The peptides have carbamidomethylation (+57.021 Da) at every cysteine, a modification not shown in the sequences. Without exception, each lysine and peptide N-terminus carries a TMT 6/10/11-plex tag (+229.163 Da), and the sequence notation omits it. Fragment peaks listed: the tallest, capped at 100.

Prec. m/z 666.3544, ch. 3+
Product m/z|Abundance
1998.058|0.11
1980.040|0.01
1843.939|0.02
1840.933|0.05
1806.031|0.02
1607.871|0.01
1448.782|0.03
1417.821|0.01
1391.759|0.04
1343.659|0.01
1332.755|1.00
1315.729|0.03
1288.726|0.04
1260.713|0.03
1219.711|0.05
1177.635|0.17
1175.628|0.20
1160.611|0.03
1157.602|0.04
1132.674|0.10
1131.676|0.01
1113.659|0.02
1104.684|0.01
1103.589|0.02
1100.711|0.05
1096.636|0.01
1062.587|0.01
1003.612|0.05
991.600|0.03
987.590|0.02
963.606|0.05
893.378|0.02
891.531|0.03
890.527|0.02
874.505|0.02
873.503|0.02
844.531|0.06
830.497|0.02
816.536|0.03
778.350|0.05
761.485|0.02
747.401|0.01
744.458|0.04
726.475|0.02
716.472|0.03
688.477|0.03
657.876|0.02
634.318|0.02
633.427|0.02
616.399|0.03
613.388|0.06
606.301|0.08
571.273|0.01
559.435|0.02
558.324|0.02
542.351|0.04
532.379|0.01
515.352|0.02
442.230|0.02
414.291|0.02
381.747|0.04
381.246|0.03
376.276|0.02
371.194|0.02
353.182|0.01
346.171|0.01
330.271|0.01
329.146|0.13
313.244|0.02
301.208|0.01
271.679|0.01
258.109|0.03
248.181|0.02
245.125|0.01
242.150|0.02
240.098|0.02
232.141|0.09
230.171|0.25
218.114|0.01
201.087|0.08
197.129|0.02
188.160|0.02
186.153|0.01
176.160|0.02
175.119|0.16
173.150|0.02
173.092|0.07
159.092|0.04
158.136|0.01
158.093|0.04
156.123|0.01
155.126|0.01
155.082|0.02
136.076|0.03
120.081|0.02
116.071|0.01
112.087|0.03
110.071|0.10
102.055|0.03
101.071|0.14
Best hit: KEQFLDGDGWTSR [99%]
Mods: only the fixed ones
Molecular formula: C83[13C]8H139N21[15N]2O27
Calculated mass: 1996.0420 Da
Explained intensity: 27%
Backbone bonds with an ion: 8 of 12
Organism: Homo sapiens
Measured neutral mass: 1996.041 Da
Termini: one end was not made by the enzyme
Peak identities:
* 175.12 = y1
* 606.30 = y5
* 778.35 = y7
* 893.38 = y8
* 716.47 = b2
* 844.53 = b3
* 991.60 = b4
* 1104.68 = b5
* 1219.71 = b6
* 1391.76 = b8
* 1448.78 = b9
* 158.09 = y1-NH3
* 245.13 = y2-NH3
* 346.17 = y3-NH3
* 559.44 = a1
* 688.48 = a2
* 816.54 = a3
* 963.61 = a4
* 101.07 = immonium Q
* 102.06 = immonium E
* 112.09 = immonium R-NH3
* 120.08 = immonium F
* 159.09 = immonium W
* 230.17 = whole tag

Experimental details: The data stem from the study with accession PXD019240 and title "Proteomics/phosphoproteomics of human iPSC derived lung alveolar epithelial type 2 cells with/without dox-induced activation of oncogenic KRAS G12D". Sample: Homo sapiens. Sample conditions: strain: iPSC line with NKX2-1 GFP and SFTPC tdTomato reporters; material: iPSC-derived alveolar epithelial type 2 cells; genotype: doxycycline-inducible KRAS G12D in AAVS1; extract: whole proteome; tmt mix: doxycycline vs vehicle. Proteins were subjected to digestion with trypsin. Source instrument: Q Exactive HF-X. The software merged each recognised isotope cluster into one peak at charge 1.